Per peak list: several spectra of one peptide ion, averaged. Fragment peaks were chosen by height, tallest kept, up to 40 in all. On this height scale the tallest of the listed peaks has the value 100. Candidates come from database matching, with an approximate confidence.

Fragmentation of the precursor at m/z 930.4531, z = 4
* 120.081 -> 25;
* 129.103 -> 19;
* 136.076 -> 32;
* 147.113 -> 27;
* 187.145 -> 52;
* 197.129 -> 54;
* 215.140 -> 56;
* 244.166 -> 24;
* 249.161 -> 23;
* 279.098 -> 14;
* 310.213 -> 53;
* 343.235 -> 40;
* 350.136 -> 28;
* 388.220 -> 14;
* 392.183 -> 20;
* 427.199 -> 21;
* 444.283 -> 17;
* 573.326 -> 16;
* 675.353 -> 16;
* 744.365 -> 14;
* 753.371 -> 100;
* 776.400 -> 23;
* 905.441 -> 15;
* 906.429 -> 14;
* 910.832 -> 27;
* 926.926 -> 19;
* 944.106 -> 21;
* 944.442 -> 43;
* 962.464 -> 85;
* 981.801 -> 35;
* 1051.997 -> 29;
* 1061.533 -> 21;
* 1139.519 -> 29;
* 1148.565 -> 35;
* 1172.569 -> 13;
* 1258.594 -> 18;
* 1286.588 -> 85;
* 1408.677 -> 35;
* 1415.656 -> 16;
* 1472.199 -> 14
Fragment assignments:
120.081: imm F
129.103: y1-H2O
136.076: imm Y
147.113: y1
187.145: a2
197.129: b2-H2O
215.140: b2
279.098: int. YD
310.213: b3-H2O
343.235: y3
350.136: int. YDA
392.183: int. LYD
444.283: y4
573.326: y5
926.926: y16 2+
944.106: y24 3+
944.442: y24 3+ isotope
981.801: y25 3+
1051.997: y18 2+
1172.569: y20 2+
1415.656: y24 2+
1472.199: y25 2+
Candidate: ITLYDAVLNENELQHIDFTC[Carbamidomethyl]AGLREDDETPVK
Estimated probability: 0.90
Elemental formula: C161H252N42O57S

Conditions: Sample source (organism): Escherichia coli. Fragmented by HCD.